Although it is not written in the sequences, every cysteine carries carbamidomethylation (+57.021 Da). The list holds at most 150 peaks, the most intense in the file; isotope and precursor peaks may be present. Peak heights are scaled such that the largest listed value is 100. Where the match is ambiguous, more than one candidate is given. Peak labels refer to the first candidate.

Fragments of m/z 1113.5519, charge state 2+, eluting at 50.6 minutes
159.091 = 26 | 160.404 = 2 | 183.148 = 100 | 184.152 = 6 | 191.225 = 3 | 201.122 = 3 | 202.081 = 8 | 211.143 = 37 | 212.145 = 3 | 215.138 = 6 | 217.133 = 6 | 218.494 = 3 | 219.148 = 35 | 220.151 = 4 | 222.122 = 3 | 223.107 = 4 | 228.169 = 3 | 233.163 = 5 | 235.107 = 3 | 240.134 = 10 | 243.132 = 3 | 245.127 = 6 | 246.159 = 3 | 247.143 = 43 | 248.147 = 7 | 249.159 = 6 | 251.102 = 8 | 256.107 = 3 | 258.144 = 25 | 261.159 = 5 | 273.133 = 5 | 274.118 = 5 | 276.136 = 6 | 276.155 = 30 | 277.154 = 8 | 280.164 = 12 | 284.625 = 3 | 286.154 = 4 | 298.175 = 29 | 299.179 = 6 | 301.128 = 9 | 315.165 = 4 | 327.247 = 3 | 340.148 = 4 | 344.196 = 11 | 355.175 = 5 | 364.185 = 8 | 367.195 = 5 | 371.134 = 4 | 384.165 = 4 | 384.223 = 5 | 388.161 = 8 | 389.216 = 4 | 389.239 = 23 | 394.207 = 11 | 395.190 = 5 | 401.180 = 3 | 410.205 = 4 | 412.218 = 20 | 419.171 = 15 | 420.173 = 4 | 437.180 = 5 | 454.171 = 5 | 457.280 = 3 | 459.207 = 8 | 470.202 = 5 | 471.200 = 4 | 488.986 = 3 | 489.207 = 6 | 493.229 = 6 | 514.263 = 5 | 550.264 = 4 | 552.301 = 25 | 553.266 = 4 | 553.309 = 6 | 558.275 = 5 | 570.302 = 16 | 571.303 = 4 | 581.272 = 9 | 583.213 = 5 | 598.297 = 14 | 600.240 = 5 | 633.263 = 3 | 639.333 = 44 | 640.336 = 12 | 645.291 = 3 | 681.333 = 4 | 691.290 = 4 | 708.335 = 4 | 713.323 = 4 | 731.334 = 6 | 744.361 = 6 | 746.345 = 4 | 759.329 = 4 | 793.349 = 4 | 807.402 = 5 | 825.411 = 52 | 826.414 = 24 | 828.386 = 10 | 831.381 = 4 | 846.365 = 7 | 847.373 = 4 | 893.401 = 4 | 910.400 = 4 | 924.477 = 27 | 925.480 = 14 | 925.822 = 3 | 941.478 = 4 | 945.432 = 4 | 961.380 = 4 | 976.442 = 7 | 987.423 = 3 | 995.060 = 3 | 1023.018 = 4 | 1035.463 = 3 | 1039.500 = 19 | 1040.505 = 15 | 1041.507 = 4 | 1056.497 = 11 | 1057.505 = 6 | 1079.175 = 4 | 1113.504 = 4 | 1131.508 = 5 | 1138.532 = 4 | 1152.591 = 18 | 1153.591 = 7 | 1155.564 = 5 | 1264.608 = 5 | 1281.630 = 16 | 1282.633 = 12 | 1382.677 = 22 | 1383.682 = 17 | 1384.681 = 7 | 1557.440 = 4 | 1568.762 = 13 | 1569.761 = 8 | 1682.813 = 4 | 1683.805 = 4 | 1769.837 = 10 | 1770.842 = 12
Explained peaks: 276.155 [y2 +EK], 389.239 [y3 +I], 552.301 [y4 +Y], 639.333 [y5 +S], 825.411 [y6 +W], 924.477 [y7 +V], 1039.500 [y8 +D], 1152.591 [y9 +L], 1281.630 [y10 +E], 1382.677 [y11 +T], 1568.762 [y12 +W], 1682.813 [y13 +N], 1769.837 [y14 +S], 247.143 [b2 +VF], 344.196 [b3 +P], 457.280 [b4 +I], 258.144 [y2-H2O], 807.402 [y6-H2O], 1264.608 [y10-NH3], 219.148 [a2], 183.148 [int PI-CO], 201.122 [int IS], 202.081 [int SN], 211.143 [int PI], 215.138 [int EL-CO], 217.133 [int FP-CO], 223.107 [int SY-CO], 243.132 [int EL], 245.127 [int FP], 249.159 [int YI-CO], 251.102 [int SY], 256.107 [int WS-H2O], 273.133 [int NW-CO], 274.118 [int WS], 277.154 [int YI], 280.164 [int PIS-H2O], 286.154 [int VW], 298.175 [int PIS], 301.128 [int NW], 315.165 [int ISN], 364.185 [int SYI], 388.161 [int SNW], 401.180 [int DVW], 412.218 [int PISN], 419.171 [int WSY-H2O], 437.180 [int WSY], 459.207 [int TELD], 489.207 [int SNWT], 493.229 [int SYIE], 514.263 [int LDVW], 550.264 [int WSYI], 598.297 [int PISNW], 159.091 [immonium W], 184.152 [int PI-CO iso1], 212.145 [int PI iso1], 220.151 [a2 iso1], 248.147 [b2 iso1], 299.179 [int PIS iso1], 420.173 [int WSY-H2O iso1], 553.309 [y4 iso1], 640.336 [y5 iso1], 826.414 [y6 iso1], 925.480 [y7 iso1], 1040.505 [y8 iso1], 1041.507 [y8 iso2], 1153.591 [y9 iso1], 1282.633 [y10 iso1], 1383.682 [y11 iso1], 1384.681 [y11 iso2], 1569.761 [y12 iso1], 1683.805 [y13 iso1], 1770.842 [y14 iso1]
Suggested sequence: VFPISNWTELDVWSYIEK, probability 99%
PTMs: none; Formula: C107H152N22O30; Monoisotopic mass: 2225.1045 Da; Precursor mass error: -6.8 ppm; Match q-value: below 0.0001; Species: Flavobacterium johnsoniae; Order not fixed by the main ion series: V1-F2, E17-K18

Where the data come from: Sample source (organism): Flavobacterium johnsoniae UW101. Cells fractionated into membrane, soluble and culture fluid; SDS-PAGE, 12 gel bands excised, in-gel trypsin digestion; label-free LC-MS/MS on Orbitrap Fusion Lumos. Conditions of this sample: strain: UW101; material: soluble fraction; extract: SDS-PAGE gel bands, trypsin digest. Cleavage enzyme: trypsin. Data were collected on Orbitrap Fusion Lumos.